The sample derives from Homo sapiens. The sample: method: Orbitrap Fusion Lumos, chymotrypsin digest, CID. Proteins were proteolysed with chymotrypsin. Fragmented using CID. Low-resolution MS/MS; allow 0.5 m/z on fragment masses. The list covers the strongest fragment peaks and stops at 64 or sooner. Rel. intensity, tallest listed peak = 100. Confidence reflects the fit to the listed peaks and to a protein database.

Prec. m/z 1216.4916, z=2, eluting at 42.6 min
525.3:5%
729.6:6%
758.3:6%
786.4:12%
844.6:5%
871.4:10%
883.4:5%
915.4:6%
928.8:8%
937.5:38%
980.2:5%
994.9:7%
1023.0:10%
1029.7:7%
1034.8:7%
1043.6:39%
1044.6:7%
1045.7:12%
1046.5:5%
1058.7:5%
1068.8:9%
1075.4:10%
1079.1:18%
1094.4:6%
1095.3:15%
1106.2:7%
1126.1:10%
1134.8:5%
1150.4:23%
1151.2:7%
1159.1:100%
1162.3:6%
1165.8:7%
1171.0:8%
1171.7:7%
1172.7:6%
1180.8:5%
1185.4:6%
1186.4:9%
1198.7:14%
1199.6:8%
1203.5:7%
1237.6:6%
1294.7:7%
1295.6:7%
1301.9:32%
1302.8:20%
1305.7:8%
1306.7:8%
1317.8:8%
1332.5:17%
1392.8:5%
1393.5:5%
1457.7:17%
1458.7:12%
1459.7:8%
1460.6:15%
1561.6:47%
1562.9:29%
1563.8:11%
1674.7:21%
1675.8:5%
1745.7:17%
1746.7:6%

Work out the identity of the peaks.
y6 (786.4); y7 (915.4); y8 (1075.4); y9 (1203.5); y10 (1332.5); y11 (1460.6); y12 (1561.6); y13 (1674.7); y14 (1745.7); y16²⁺ (994.9); y17²⁺ (1043.6); y18²⁺ (1079.1); y19²⁺ (1159.1); b7 (758.3); b8 (871.4); b19²⁺ (1126.1); y9-H2O (1185.4); y9-NH3 (1186.4); y15²⁺ or b16²⁺ (937.5); y13 isotope (1675.8); y14 isotope (1746.7)

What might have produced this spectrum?
1. DC[+57.0215]APDKAITQEQC[+57.0215]EARGC[+57.0215]C[+57.0215]Y, confident, 99%

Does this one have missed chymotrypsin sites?
Zero missed sites.

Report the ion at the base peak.
At m/z 1159.1: y19²⁺, corresponding to the last 19 residues (CAPDKAITQEQCEARGCCY), charge 2+.